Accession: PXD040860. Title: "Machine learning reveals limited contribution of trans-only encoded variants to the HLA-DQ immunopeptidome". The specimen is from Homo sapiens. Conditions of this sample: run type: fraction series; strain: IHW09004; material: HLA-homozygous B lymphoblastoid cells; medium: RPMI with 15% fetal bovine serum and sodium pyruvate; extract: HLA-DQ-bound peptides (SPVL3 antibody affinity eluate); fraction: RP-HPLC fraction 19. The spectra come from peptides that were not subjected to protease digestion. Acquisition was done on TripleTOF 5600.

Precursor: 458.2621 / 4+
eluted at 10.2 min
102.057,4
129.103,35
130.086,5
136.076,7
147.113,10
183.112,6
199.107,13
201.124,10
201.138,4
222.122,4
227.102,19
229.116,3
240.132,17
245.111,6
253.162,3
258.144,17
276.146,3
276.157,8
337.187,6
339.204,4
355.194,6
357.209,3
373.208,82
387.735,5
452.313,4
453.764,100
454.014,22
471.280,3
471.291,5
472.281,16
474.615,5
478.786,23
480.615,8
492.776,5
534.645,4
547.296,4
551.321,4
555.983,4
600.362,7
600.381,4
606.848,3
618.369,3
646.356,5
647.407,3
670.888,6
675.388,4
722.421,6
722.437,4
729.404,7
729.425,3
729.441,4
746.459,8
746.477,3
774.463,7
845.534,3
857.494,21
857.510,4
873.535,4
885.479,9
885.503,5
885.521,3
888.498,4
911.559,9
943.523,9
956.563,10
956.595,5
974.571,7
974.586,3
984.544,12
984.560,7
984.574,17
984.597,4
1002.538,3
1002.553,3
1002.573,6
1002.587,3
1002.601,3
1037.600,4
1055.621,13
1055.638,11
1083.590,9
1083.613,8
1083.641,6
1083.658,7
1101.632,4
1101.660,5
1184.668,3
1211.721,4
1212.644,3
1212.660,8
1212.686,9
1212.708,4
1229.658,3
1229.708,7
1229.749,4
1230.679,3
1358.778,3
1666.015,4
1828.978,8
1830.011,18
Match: EVKLRNYVVEKVPEK
Probability correct: 99%
Cleavages seen: 9 of 14
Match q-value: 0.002
Protein: L-amino-acid oxidase (IL4I1, Q96RQ9)
Position in protein: 151-165
Observed mass: 1829.019 Da
Residues the ladder does not order: E1-V2, L4-V8
Explained peaks:
* 147.113 = y1 +K
* 276.157 = y2 +E
* 373.208 = y3 +P
* 472.281 = y4 +V
* 600.381 = y5 +K
* 729.404 = y6 +E
* 534.645 = y13(3+)
* 229.116 = b2 +EV
* 357.209 = b3 +K
* 1002.573 = b8
* 1101.632 = b9 +V
* 551.321 = b9(2+)
* 1230.679 = b10 +E
* 1358.778 = b11 +K
* 729.425 = b12(2+) +V
* 129.103 = y1-H2O
* 130.086 = y1-NH3
* 258.144 = y2-H2O
* 355.194 = y3-H2O
* 339.204 = b3-H2O
* 722.437 = b6-H2O
* 885.503 = b7-H2O
* 984.560 = b8-H2O
* 492.776 = b8-H2O(2+)
* 1083.641 = b9-H2O
* 1212.686 = b10-H2O
* 606.848 = b10-H2O(2+)
* 670.888 = b11-H2O(2+)
* 201.124 = a2
* 974.571 = a8
* 453.764 = precursor-H2O(4+)
* 454.014 = precursor-NH3(4+)
* 199.107 = PE-CO internal
* 227.102 = PE internal
* 547.296 = LRNY internal
* 136.076 = immonium Y